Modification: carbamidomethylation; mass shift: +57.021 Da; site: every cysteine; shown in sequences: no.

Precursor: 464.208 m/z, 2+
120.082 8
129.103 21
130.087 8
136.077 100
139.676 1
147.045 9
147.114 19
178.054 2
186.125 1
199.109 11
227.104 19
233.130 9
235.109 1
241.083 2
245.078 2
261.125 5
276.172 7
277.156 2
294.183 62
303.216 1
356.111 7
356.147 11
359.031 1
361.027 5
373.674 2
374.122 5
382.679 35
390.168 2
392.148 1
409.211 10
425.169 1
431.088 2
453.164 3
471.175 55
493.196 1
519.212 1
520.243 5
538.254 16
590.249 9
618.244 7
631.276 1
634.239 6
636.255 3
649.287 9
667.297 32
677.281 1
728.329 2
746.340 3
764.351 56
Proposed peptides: {"YPEEDFK": 0.99}
Chemical formula: C43H58N8O15 | Calculated monoisotopic mass: 926.4022 Da | Share of listed intensity explained: 92% | Bonds covered: 6 of 6 | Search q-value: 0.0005 | Protein's organism: Kuenenia stuttgartiensis | Observed mass: 926.401 Da | Residues the ladder does not order: none
Assigned peaks:
120.082,imm(F)
129.103,y1-H2O
130.087,y1-NH3
136.077,imm(Y)
147.114,y1
199.109,internal PE-CO
227.104,internal PE
233.130,a2
245.078,internal ED
261.125,b2
276.172,y2-H2O
277.156,y2-NH3
294.183,y2
356.111,internal EED-H2O
356.147,internal PEE
373.674,y6-H2O(2+)
374.122,internal EED
382.679,y6(2+)
390.168,b3
392.148,internal EDF
409.211,y3
471.175,internal PEED
519.212,b4
520.243,y4-H2O
538.254,y4
618.244,internal PEEDF
634.239,b5
649.287,y5-H2O
667.297,y5
746.340,y6-H2O
764.351,y6

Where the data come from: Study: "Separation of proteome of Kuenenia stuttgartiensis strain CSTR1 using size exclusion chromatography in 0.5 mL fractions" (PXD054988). Material from Candidatus Kuenenia stuttgartensis was analysed. The sample: run type: fraction series; strain: CSTR1; material: cell extract; extract: size exclusion fraction F17 (0.5 mL); fraction: F17. The protein sample was treated with trypsin for digestion. Peptides were fragmented with HCD and the spectra were recorded on Orbitrap Fusion.